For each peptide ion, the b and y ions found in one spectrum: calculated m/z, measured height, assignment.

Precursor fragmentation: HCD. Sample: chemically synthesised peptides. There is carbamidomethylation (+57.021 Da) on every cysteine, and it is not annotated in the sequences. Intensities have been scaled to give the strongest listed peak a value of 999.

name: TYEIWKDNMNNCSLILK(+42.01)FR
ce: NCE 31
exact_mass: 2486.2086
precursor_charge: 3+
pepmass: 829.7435
moz: [175.119, 265.118, 322.187, 394.161, 492.293, 507.245, 605.377, 718.461, 831.545, 897.953, 918.577, 990.993, 1050.489, 1078.608, 1181.530, 1192.651, 1306.694, 1666.804]
i: [220, 679, 300, 609, 490, 130, 999, 749, 430, 90, 579, 90, 30, 310, 40, 150, 80, 100]
ann: ["y1", "b2", "y2", "b3", "y3", "b4", "y4", "y5", "y6", "y14(2+)", "y7", "y15(2+)", "b8", "y8", "b9", "y9", "y10", "y13"]

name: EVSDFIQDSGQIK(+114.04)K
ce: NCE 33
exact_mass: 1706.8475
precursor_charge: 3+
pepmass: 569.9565
moz: [147.113, 229.118, 389.251, 502.335, 509.270, 565.812, 578.246, 630.393, 639.346, 687.415, 691.330, 774.447, 889.474, 1017.532, 1130.616]
i: [350, 160, 729, 460, 120, 120, 200, 130, 130, 430, 80, 659, 999, 529, 120]
ann: ["y1", "b2", "y2", "y3", "y8(2+)", "y9(2+)", "b5", "y4", "y10(2+)", "y5", "b6", "y6", "y7", "y8", "y9"]

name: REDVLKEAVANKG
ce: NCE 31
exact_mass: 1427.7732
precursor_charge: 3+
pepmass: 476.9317
moz: [195.111, 204.134, 244.645, 286.151, 318.177, 389.214, 401.178, 408.732, 435.738, 471.256, 488.283, 500.246, 514.809, 520.790, 556.309, 559.320, 613.330, 688.362, 741.425, 816.457, 870.468, 941.505]
i: [60, 160, 20, 10, 120, 220, 390, 90, 330, 559, 170, 559, 30, 80, 50, 200, 999, 210, 200, 60, 30, 20]
ann: ["y4(2+)", "y2", "y5(2+)", "b2", "y3", "y4", "b3", "y8(2+)", "b7(2+)", "b8(2+)", "y5", "b4", "y10(2+)", "b9(2+)", "b10(2+)", "y6", "b5", "y7", "b6", "y8", "b7", "b8"]

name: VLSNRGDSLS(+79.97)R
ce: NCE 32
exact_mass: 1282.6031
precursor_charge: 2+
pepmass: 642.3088
moz: [175.119, 213.160, 300.192, 570.336, 742.384, 829.416, 942.500]
i: [120, 140, 30, 90, 999, 60, 60]
ann: ["y1", "b2", "b3", "b5", "b7", "b8", "b9"]

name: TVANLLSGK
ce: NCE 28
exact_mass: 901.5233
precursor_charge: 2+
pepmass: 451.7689
moz: [147.113, 201.123, 204.134, 272.160, 291.166, 404.250, 499.287, 517.334, 631.377, 702.414, 801.483]
i: [100, 270, 30, 20, 120, 80, 20, 50, 100, 999, 40]
ann: ["y1", "b2", "y2", "b3", "y3", "y4", "b5", "y5", "y6", "y7", "y8"]

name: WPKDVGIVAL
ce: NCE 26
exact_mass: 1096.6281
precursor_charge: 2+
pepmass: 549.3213
moz: [132.102, 203.139, 284.139, 302.207, 398.721, 412.234, 448.255, 456.282, 483.774, 527.261, 626.330, 683.351, 796.435, 814.503, 895.504, 911.556, 966.541]
i: [320, 919, 20, 120, 150, 20, 420, 20, 280, 20, 40, 100, 939, 30, 999, 110, 320]
ann: ["y1", "y2", "b2", "y3", "b7(2+)", "b3", "b8(2+)", "y9(2+)", "b9(2+)", "b4", "b5", "b6", "b7", "y8", "b8", "y9", "b9"]

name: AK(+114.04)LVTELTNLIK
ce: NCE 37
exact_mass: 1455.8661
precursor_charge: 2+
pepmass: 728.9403
moz: [147.113, 260.197, 314.182, 373.281, 427.266, 435.258, 487.324, 526.335, 588.372, 599.346, 693.422, 701.456, 756.425, 830.498, 869.509, 931.546, 970.557, 1030.614, 1084.600, 1143.698, 1197.684]
i: [230, 220, 440, 140, 519, 10, 260, 100, 360, 20, 20, 300, 80, 240, 40, 999, 30, 899, 60, 879, 40]
ann: ["y1", "y2", "b2", "y3", "b3", "b7(2+)", "y4", "b4", "y5", "b10(2+)", "y11(2+)", "y6", "b6", "y7", "b7", "y8", "b8", "y9", "b9", "y10", "b10"]

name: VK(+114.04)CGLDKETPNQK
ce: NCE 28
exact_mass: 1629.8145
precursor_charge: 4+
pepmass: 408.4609
moz: [147.113, 171.610, 195.111, 243.637, 251.626, 275.171, 280.136, 342.214, 389.214, 422.730, 430.543, 458.239, 480.243, 486.267, 495.577, 502.244, 511.256, 522.761, 536.785, 559.266, 565.296, 573.285, 587.315, 645.311, 672.350, 716.357, 787.377, 844.452, 915.472, 959.479, 1145.562]
i: [130, 60, 30, 290, 70, 120, 10, 90, 250, 150, 140, 100, 380, 999, 10, 80, 110, 120, 150, 100, 549, 160, 280, 679, 50, 230, 50, 50, 10, 70, 10]
ann: ["y1", "b2(2+)", "y3(2+)", "y4(2+)", "b3(2+)", "y2", "b4(2+)", "b2", "y3", "y7(2+)", "y11(3+)", "b7(2+)", "y8(2+)", "y4", "b12(3+)", "b3", "y12(3+)", "b8(2+)", "y9(2+)", "b4", "y10(2+)", "b9(2+)", "y5", "y11(2+)", "b5", "y6", "b6", "y7", "b7", "y8", "b9"]

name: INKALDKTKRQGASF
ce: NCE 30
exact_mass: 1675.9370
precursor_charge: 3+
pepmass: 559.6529
moz: [166.086, 228.134, 253.118, 356.229, 427.266, 447.743, 511.791, 569.304, 625.846, 655.377, 661.365, 665.337, 712.920, 725.412, 756.436, 782.434, 793.432, 894.479]
i: [170, 220, 70, 40, 50, 50, 280, 50, 230, 80, 789, 70, 130, 999, 150, 430, 50, 70]
ann: ["y1", "b2", "y2", "b3", "b4", "y8(2+)", "y9(2+)", "y10(2+)", "y11(2+)", "b6", "y12(2+)", "y6", "b13(2+)", "y13(2+)", "b14(2+)", "y14(2+)", "y7", "y8"]